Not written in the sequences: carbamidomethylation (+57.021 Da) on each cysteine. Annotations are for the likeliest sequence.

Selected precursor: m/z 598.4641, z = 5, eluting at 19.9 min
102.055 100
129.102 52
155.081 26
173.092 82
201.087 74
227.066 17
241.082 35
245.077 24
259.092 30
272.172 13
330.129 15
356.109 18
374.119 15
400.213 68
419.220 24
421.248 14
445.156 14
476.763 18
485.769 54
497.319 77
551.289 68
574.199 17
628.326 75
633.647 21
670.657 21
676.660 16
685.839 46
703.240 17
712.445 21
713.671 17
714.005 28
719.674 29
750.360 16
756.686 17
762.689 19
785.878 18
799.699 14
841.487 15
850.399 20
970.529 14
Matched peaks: 272.172 (y2+ +PR), 497.319 (y4+ +PK), 712.445 (y6+ +SK), 841.487 (y7+ +E), 421.248 (y7++), 970.529 (y8+ +E), 485.769 (y8++), 551.289 (y9++ +M), 400.213 (y10+++ +P), 628.326 (y11++ +G), 419.220 (y11+++), 685.839 (y12++ +D), 750.360 (y13++ +E), 785.878 (y14++ +A), 850.399 (y15++ +E), 633.647 (y17+++ +AK), 676.660 (y18+++ +E), 719.674 (y19+++ +E), 762.689 (y20+++ +E), 201.087 (b2+ +AE), 330.129 (b3+ +E), 445.156 (b4+ +D), 574.199 (b5+ +E), 703.240 (b6+ +E), 476.763 (y8-H2O++), 173.092 (a2+), 155.081 (GP internal), 227.066 (ED-H2O internal), 241.082 (EE-H2O internal), 245.077 (ED internal), 259.092 (EE internal), 356.109 (EED-H2O internal), 374.119 (EED internal), 102.055 (imm(E))
Proposed sequence: AEEDEEEEEAKEAEDGPMEESKPKPR
Probability correct: 99%
Other contenders: n/a
Chemical formula: C121H190N32O54S
Precursor error: +0.5 ppm
Bonds covered: 20 of 25
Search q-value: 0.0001
Protein match: Troponin T, cardiac muscle (TNNT2, P45379)
Species: Homo sapiens

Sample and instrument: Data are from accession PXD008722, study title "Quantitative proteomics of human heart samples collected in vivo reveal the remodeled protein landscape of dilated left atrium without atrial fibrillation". The sample derives from Homo sapiens. Recorded for this sample: material: right atrium biopsy; clinical group: mitral valve regurgitation; fraction: 5. Enzyme: trypsin. Recorded with HCD fragmentation (instrument: Q Exactive).